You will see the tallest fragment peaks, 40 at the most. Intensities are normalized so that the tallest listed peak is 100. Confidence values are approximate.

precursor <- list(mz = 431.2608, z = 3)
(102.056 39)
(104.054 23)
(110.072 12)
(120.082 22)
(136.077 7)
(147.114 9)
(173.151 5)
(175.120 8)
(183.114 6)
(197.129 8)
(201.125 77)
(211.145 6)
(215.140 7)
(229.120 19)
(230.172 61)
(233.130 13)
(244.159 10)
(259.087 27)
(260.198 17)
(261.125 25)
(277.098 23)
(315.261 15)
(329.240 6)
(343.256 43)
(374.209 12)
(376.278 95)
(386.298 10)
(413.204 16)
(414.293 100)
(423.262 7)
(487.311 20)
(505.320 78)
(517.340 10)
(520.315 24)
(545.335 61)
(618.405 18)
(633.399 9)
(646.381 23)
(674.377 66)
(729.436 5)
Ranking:
1. (tmt)-LAMELEK(tmt), 99%
Mods: a TMT 6/10/11-plex tag on the N-terminus and a TMT 6/10/11-plex tag on K7; Error: -1.3 ppm; Intensity explained: 65%; Bond coverage: 6 of 6; Source protein: Citrate synthase (cisY, Q0K8G2); Position in protein: 344-350; Taxon: Cupriavidus necator; Measured neutral mass: 1290.761 Da; Order not shown by the fragments: none
Identified fragments:
* 102.056 = immonium E
* 104.054 = immonium M
* 230.172 = cleaved tag
* 244.159 = y2-H2O^2
* 315.261 = a1
* 343.256 = b1
* 376.278 = y1
* 386.298 = a2
* 414.293 = b2
* 487.311 = y2-H2O
* 505.320 = y2
* 517.340 = a3
* 545.335 = b3
* 618.405 = y3
* 646.381 = a4
* 674.377 = b4
* 729.436 = y4-H2O

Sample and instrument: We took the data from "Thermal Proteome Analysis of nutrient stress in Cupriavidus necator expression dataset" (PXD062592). The sample under study is from Cupriavidus necator H16. Sample conditions: strain: H16; material: cells. Protease: trypsin. The instrument in this experiment was Q Exactive. Fragment m/z values are singly charged equivalents where a charge could be assigned, and as recorded otherwise.